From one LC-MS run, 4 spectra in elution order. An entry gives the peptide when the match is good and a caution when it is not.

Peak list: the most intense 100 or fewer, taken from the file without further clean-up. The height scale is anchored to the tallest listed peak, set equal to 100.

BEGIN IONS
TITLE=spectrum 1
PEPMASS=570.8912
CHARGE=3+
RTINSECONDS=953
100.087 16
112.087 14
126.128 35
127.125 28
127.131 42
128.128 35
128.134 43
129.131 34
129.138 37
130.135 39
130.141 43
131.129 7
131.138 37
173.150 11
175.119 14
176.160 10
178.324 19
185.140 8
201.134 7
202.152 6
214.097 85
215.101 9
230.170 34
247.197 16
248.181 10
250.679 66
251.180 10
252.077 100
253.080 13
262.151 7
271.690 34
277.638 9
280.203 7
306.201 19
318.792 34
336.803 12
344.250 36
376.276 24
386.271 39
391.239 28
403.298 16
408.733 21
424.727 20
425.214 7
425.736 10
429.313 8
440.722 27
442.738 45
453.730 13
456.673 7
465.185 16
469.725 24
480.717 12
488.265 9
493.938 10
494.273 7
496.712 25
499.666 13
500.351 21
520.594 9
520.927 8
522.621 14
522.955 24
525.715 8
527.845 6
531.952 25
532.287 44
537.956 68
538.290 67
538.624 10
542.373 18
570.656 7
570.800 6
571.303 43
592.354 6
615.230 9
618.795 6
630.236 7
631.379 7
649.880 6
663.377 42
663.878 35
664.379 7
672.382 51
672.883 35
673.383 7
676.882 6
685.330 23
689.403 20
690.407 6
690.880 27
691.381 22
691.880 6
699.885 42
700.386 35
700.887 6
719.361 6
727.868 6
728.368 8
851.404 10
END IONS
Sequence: no confident match
Neutral mass: 1709.652 Da

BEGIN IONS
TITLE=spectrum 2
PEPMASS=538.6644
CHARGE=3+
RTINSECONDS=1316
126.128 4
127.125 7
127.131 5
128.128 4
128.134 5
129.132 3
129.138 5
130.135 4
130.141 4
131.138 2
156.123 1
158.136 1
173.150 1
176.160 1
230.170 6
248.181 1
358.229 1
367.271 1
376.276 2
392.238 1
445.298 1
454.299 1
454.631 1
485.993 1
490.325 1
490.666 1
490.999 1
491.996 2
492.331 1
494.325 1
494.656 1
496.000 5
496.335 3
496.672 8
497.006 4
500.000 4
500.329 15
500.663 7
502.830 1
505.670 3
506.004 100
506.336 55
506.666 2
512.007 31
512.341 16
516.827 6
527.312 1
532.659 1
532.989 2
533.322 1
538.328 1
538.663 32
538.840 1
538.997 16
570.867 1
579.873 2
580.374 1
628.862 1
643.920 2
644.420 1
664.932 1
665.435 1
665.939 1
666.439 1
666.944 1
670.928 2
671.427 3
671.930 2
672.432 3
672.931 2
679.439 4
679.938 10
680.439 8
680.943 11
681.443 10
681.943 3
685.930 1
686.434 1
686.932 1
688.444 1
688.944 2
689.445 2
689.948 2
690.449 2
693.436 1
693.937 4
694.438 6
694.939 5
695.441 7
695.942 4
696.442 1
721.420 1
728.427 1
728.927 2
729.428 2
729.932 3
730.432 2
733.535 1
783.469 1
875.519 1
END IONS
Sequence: no reliable match
Neutral mass: 1612.971 Da

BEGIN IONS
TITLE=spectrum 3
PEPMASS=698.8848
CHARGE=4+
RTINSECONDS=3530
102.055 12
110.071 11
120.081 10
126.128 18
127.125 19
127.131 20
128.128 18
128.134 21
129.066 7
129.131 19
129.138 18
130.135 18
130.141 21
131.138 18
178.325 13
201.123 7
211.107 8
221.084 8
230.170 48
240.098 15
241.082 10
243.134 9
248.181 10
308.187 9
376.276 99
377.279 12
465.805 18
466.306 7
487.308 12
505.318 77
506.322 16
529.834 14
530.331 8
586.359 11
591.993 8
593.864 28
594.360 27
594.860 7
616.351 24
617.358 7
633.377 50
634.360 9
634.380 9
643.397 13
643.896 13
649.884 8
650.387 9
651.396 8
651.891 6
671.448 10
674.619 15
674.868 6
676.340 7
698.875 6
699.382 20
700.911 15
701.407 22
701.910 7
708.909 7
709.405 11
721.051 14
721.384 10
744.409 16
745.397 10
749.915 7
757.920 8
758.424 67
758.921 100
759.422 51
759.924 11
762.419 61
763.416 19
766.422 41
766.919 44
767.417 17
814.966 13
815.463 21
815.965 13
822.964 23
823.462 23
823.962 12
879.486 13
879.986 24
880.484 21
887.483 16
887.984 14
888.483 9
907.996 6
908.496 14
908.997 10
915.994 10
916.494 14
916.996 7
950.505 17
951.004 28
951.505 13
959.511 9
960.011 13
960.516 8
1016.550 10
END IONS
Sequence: no reliable match
Neutral mass: 2791.510 Da

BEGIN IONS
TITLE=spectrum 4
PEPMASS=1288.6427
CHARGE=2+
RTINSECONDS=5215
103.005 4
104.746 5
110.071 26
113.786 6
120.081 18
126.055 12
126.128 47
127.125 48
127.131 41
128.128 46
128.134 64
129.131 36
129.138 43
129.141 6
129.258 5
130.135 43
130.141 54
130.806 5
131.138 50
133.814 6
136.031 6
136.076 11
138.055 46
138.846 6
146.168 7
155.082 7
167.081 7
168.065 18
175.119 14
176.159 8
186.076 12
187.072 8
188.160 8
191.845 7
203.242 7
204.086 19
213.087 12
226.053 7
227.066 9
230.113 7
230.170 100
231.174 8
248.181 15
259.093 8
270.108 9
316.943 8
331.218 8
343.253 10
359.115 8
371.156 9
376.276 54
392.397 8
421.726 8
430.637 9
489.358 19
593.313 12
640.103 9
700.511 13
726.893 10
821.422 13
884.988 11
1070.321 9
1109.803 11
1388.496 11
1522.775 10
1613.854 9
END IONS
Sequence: unknown
Neutral mass: 2575.271 Da

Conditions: The sample is from Mus musculus. The sample: strain: C57BL/6J; material: quadriceps muscle; extract: TiO2 phosphopeptide enrichment (acetyl-lysine flow-through); sex: male; mixed groups: young, aged, aged + Corylin, pooled reference. The digestion used trypsin. The mass spectrometer used for acquisition was Orbitrap Fusion Lumos.